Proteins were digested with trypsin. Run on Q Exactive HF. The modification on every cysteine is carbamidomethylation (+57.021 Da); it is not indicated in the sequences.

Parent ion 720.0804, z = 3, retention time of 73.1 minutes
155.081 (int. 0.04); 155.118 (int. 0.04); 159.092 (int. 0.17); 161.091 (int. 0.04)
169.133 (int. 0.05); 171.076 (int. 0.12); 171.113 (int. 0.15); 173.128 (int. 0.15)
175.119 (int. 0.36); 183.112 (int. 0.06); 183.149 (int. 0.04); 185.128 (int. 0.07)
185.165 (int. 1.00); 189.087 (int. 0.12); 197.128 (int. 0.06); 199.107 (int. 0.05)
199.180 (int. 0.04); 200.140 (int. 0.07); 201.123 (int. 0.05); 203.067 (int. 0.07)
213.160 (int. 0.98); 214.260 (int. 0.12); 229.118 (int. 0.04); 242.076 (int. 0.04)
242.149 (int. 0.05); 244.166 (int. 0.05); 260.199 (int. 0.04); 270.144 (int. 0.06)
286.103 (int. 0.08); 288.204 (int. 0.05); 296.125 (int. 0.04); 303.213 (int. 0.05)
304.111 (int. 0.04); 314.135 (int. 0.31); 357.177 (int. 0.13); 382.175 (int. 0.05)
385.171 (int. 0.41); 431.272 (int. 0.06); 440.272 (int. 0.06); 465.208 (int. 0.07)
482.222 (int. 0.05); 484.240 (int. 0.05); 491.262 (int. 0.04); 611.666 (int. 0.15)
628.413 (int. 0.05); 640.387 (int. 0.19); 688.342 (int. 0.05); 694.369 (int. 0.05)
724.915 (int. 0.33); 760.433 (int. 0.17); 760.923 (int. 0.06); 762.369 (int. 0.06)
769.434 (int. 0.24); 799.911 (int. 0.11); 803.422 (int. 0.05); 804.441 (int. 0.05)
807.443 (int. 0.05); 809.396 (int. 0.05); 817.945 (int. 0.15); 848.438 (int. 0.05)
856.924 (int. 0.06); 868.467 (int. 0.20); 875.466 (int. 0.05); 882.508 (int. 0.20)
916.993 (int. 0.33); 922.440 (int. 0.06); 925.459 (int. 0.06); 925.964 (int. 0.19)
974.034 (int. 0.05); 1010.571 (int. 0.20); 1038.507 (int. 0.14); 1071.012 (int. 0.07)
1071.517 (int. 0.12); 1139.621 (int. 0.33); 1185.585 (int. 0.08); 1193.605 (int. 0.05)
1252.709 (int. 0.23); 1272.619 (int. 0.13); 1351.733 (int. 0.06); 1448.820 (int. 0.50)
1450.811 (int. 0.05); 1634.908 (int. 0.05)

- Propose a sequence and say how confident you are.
  IVIPTDAPVLEQIESLHKR (very strong, 99%)

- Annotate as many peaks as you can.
  185.165 -> a2, 213.160 -> b2, 1448.820 -> y12, 385.171 -> int(PTDA), 175.119 -> y1, 724.915 -> y12^2, 916.993 -> y16^2, 1139.621 -> y9, 314.135 -> int(PTD), 769.434 -> y6, 1252.709 -> y10, 1010.571 -> y8, 882.508 -> y7, 868.467 -> y15^2, 640.387 -> y5, 760.433 -> y13^2, 173.128 -> int(SL-CO), 817.945 -> y14^2, 611.666 -> y16^3, 171.113 -> int(PT-CO), 440.272 -> y3, 183.112 -> int(SL-H2O), 197.128 -> int(PV), 303.213 -> y2, 242.149 -> int(QI), 482.222 -> int(PTDAP), 199.107 -> int(PT), 201.123 -> int(SL), 169.133 -> int(PV-CO), 296.125 -> int(PTD-H2O)